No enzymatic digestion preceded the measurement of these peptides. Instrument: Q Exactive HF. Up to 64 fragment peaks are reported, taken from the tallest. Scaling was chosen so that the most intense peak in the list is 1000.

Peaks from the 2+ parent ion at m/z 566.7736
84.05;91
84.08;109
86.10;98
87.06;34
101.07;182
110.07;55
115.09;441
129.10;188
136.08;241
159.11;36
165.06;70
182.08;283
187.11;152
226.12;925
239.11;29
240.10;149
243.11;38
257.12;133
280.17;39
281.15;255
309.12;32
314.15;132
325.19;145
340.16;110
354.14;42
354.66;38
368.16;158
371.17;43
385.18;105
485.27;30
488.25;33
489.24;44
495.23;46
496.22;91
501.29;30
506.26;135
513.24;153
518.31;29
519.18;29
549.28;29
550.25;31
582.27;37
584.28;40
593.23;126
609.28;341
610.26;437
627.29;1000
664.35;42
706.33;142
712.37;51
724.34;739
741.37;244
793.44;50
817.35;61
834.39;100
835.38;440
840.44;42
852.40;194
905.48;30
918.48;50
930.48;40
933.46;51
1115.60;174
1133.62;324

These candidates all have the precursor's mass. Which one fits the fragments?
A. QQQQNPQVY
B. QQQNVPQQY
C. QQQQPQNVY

Candidate A: QQQQNPQVY.

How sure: confident, 99%
Interpreted peaks: 84.05 -> imm. Q-17 | 87.06 -> imm. N | 101.07 -> a1 | 136.08 -> imm. Y | 182.08 -> y1 | 226.12 -> internal-PQ | 239.11 -> b2-18 | 240.10 -> b2-17 | 243.11 -> internal-QN | 257.12 -> b2 | 281.15 -> y2 | 325.19 -> internal-PQV | 340.16 -> internal-QNP | 368.16 -> b3-17 | 371.17 -> internal-QQN | 385.18 -> b3 | 488.25 -> y4-18 | 489.24 -> y4-17 | 495.23 -> b4-18 | 496.22 -> b4-17 | 506.26 -> y4 | 513.24 -> b4 | 609.28 -> b5-18 | 610.26 -> b5-17 | 627.29 -> b5 | 706.33 -> b6-18 | 724.34 -> b6 | 834.39 -> b7-18 | 835.38 -> b7-17 | 852.40 -> b7 | 933.46 -> b8-18